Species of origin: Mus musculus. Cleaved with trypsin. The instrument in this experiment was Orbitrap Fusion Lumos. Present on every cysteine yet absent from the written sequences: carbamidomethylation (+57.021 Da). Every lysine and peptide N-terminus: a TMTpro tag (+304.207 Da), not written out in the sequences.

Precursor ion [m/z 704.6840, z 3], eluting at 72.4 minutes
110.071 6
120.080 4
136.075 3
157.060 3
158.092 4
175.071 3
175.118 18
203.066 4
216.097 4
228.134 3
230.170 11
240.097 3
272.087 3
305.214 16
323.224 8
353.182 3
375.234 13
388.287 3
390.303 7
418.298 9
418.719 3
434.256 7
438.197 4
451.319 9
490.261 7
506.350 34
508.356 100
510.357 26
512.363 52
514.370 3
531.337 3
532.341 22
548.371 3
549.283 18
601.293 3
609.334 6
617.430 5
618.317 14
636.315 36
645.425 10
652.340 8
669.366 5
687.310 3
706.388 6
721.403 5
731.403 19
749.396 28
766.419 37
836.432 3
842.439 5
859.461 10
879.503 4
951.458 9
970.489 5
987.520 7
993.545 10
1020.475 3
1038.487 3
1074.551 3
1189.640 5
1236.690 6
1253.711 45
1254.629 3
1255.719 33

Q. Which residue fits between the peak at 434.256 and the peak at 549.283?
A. The residue mass of aspartate (D) is 115.027, which matches the gap of 115.027.

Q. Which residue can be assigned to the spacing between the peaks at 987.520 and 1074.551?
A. The step is 87.031; serine (S) has residue mass 87.032 and matches it.

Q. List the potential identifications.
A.
- EDSLSDSSQQLQDSLR	99%

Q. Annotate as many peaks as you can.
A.
y1 175.118
y3 375.234
y4 490.261
y5 618.317
y6 731.403
y7 859.461
y8 987.520
y9 1074.551
b1 434.256
b2 549.283
b3 636.315
b4 749.396
b5 836.432
b6 951.458
b7 1038.487
y1-NH3 158.092
y5-NH3 601.293
y7-NH3 842.439
y8-NH3 970.489
b7-H2O 1020.475
a4 721.403
intact tag 305.214

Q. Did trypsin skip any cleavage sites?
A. The peptide contains none.

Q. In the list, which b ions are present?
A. b1, b2, b3, b4, b5, b6 and b7.